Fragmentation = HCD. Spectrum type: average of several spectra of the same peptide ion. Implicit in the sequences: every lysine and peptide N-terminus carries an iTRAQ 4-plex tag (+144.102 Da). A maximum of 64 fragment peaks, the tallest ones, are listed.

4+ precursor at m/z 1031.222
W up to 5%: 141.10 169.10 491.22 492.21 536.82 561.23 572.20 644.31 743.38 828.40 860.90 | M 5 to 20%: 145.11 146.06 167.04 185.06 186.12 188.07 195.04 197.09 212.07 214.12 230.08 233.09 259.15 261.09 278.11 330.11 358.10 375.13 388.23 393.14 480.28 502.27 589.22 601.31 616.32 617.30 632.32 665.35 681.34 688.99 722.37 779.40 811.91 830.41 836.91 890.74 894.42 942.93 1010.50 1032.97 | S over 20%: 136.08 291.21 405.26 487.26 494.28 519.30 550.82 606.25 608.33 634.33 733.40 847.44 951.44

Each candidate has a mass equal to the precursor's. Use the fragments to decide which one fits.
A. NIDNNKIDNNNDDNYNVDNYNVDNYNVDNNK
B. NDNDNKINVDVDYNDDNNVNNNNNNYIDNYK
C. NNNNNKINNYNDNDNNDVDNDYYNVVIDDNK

A (NIDNNKIDNNNDDNYNVDNYNVDNYNVDNNK). Number of matched b and y ions: 20 for A, 2 for B and 7 for C.

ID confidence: 99%
Interpreted peaks:
Imm-Y: 136.08
whole tag: 145.11
internal NV-CO: 186.12
internal NV: 214.12
internal DN: 230.08
b1: 259.15
internal NY: 278.11
y1: 291.21
y2-NH3: 388.23
internal DNY: 393.14
y2: 405.26
b3: 487.26
internal NYNV: 491.22
internal YNVD: 492.21
b6 2+: 494.28
y3-NH3: 502.27
y3: 519.30
b7 2+: 550.82
b4: 601.31
b8 2+: 608.33
y4-H2O: 616.32
y4-NH3: 617.30
y4: 634.33
b9 2+: 665.35
b10 2+: 722.37
y5: 733.40
b11 2+: 779.40
b12-NH3 2+: 828.40
y6-NH3: 830.41
b12 2+: 836.91
y6: 847.44
b13 2+: 894.42
b14-NH3 2+: 942.93
b14 2+: 951.44
y7: 1010.50
b15 2+: 1032.97